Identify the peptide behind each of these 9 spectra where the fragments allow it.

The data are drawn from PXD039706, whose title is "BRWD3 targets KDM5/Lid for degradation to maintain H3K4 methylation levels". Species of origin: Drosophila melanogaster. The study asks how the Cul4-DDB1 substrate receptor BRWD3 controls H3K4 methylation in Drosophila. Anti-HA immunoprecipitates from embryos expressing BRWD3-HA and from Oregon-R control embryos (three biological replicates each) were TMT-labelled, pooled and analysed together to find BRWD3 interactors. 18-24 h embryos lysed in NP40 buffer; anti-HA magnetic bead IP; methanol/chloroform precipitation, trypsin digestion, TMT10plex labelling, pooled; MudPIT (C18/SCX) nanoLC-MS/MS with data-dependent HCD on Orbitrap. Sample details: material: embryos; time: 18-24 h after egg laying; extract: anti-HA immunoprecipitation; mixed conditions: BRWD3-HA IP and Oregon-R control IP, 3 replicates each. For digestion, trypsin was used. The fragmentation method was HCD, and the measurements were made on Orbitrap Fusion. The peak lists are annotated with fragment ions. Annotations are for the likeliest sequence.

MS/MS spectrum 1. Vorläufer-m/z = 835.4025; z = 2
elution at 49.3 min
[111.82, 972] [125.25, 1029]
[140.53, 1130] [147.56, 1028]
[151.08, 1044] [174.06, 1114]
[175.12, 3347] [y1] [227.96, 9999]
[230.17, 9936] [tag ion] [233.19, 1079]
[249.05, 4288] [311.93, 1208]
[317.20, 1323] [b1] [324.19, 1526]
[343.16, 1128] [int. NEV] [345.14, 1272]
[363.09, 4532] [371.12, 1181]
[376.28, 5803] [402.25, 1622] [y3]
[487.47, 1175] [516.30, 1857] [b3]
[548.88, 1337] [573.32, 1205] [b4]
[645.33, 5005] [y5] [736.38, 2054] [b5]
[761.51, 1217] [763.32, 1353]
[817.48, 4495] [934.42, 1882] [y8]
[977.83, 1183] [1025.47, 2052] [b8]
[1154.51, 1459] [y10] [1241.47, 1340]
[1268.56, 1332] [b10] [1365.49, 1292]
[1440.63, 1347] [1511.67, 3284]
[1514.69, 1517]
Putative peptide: (+229.16)-SAQGYSSDNEVQR
P(correct): 0.99
Runners-up: none

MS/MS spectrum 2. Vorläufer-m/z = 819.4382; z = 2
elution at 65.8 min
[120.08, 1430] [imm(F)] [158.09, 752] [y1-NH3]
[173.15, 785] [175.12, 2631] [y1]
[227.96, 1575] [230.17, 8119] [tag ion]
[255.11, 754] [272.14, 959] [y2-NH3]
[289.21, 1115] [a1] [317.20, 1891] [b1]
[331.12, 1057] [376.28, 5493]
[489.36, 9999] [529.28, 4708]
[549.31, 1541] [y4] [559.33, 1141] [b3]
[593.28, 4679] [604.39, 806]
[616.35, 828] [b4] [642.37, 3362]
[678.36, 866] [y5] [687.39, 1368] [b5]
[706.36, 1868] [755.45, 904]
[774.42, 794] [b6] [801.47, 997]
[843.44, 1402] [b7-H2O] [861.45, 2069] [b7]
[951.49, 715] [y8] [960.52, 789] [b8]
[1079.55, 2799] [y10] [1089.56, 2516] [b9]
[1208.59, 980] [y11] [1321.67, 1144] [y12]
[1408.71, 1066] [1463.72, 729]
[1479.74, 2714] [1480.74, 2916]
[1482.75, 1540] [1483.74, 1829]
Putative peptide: (+229.16)-SLEGASSVELFNR
P(correct): 0.99
Runners-up: none

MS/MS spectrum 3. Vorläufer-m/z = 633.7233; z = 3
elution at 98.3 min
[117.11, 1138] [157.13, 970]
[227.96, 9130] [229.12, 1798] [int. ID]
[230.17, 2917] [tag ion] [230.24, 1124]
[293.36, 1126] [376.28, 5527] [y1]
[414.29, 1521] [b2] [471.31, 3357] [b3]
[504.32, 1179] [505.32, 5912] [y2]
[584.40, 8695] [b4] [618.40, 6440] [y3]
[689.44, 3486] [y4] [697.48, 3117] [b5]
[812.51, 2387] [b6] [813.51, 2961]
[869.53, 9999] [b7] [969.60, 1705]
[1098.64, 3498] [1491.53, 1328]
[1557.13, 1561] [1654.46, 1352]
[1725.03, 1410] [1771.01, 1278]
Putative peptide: (+229.16)-AIGIIDGVEIALEK(+229.16)
P(correct): 0.99
Runners-up: none

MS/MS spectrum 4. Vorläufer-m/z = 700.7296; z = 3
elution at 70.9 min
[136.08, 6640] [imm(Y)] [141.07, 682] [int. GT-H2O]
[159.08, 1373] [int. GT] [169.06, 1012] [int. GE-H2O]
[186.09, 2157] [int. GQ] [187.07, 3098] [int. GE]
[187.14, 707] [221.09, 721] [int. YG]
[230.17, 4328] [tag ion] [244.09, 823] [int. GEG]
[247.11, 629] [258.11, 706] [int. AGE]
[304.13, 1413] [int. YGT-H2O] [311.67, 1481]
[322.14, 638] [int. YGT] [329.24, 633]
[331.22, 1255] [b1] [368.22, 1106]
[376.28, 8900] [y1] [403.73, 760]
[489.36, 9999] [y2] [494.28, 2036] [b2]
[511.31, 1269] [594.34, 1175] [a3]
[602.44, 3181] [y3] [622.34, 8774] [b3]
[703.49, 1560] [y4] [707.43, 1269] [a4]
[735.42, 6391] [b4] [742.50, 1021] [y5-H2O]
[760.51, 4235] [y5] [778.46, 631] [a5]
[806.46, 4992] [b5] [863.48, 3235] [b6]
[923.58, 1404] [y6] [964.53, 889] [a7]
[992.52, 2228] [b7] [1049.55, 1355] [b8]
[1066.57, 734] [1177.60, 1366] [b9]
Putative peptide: (+229.16)-TYQLAGEGQYGTLLK(+229.16)
P(correct): 0.99
Runners-up: none

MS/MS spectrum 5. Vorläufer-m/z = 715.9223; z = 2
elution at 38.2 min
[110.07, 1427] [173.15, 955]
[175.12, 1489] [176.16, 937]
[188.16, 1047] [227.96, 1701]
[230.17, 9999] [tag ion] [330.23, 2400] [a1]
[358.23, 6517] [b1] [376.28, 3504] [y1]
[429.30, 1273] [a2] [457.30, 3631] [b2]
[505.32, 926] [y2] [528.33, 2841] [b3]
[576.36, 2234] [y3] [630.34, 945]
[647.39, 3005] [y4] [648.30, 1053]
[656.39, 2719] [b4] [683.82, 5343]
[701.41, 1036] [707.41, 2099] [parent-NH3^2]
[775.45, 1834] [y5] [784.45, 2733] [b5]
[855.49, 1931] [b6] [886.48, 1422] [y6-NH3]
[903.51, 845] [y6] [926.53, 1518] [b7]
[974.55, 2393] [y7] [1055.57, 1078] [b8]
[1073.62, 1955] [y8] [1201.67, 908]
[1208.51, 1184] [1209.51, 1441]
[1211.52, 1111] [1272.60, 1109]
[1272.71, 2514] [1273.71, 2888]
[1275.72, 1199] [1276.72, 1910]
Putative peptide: (+229.16)-QVAQQAAEK(+229.16)
P(correct): 0.99
Runners-up: none

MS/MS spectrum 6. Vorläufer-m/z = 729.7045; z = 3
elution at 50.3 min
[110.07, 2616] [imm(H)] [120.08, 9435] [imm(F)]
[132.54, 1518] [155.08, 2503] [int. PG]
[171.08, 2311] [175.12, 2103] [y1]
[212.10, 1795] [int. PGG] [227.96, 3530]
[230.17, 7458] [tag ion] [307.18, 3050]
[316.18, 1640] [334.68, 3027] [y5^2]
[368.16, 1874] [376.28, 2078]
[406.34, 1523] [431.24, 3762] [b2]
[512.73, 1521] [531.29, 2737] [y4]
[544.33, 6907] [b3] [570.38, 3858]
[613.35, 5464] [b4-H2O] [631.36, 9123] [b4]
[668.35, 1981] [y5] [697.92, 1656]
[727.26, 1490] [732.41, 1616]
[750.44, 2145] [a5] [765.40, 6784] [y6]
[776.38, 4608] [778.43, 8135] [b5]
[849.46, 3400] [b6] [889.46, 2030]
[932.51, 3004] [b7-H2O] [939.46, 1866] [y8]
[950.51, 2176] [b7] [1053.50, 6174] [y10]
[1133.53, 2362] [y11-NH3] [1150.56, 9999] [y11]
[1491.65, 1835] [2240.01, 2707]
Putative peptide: (+229.16)-SNISFATSPGGSSPHELNR
P(correct): 0.99
Runners-up: none

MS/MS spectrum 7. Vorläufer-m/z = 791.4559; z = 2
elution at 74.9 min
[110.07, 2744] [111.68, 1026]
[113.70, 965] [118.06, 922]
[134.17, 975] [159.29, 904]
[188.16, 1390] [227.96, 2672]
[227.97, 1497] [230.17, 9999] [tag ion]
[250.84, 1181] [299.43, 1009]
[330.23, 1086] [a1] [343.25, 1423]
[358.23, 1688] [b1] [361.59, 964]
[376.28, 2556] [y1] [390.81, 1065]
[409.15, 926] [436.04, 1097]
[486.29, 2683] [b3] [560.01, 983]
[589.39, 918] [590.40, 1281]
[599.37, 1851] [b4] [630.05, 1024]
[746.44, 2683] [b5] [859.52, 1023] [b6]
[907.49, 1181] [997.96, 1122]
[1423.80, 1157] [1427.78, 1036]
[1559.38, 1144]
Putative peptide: (+229.16)-QGALFLMSEK(+229.16)
P(correct): 0.99
Runners-up: none

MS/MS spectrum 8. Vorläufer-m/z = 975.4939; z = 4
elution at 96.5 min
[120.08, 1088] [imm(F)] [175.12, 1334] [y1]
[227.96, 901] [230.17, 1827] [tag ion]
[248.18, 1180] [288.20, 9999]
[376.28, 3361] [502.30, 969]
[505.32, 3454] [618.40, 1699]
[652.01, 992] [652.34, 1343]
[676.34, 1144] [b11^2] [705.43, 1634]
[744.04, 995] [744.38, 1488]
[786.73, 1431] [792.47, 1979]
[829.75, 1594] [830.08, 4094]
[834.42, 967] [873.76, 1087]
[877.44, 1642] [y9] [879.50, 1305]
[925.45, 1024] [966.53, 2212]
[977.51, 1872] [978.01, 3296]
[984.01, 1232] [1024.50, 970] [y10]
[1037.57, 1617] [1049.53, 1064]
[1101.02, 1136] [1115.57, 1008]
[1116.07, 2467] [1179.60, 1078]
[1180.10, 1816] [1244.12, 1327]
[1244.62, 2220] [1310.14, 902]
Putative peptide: (+229.16)-NNDALHASLEGLVQEC(+57.02)DNPLLQTLFPSGSSTSVR
P(correct): 0.60
Runners-up: none

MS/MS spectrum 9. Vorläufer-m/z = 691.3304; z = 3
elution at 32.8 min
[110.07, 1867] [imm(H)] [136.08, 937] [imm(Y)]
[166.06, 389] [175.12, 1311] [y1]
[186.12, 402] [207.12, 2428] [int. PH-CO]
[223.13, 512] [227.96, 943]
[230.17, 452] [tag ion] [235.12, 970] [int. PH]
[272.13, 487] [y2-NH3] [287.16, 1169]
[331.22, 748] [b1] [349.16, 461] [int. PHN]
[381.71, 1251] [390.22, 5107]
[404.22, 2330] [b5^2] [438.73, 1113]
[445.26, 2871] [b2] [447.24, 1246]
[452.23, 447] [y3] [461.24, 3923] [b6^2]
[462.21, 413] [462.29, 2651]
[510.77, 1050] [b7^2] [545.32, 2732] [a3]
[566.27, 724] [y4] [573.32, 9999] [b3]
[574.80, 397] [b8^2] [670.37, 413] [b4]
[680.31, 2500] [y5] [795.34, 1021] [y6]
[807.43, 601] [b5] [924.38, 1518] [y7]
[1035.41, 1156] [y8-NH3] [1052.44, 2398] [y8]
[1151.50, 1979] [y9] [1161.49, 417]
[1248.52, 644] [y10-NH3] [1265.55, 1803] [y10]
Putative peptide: (+229.16)-TNQPHNVQEDNNYNR
P(correct): 0.99
Runners-up: none